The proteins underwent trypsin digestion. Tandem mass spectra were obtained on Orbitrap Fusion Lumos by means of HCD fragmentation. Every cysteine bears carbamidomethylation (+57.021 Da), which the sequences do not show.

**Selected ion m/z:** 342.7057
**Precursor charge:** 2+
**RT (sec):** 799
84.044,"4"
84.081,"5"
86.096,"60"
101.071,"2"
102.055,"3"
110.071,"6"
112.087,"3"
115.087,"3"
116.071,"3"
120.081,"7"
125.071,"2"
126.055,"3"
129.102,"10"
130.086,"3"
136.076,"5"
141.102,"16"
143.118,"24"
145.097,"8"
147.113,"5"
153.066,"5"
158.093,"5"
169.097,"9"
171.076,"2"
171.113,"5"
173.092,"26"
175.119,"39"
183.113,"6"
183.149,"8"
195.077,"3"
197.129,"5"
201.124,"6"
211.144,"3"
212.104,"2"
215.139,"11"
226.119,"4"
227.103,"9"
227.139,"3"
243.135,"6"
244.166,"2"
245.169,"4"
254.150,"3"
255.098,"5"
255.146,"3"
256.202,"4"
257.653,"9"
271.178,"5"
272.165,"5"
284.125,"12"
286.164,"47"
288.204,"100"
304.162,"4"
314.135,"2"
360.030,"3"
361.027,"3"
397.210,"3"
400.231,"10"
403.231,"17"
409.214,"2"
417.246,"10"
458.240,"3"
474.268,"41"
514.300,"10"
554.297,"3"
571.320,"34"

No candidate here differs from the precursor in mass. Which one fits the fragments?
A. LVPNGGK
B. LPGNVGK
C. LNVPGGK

B. Matched b and y ions by option: 3 for A, 6 for B and 3 for C.

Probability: 90%
Labelled peaks:
imm K-NH3	84.08
imm L/I	86.10
y1-H2O	129.10
y1-NH3	130.09
y1	147.11
a2	183.15
b2	211.14
y6++	286.16
y4	417.25
y5	474.27
y6-NH3	554.30
y6	571.32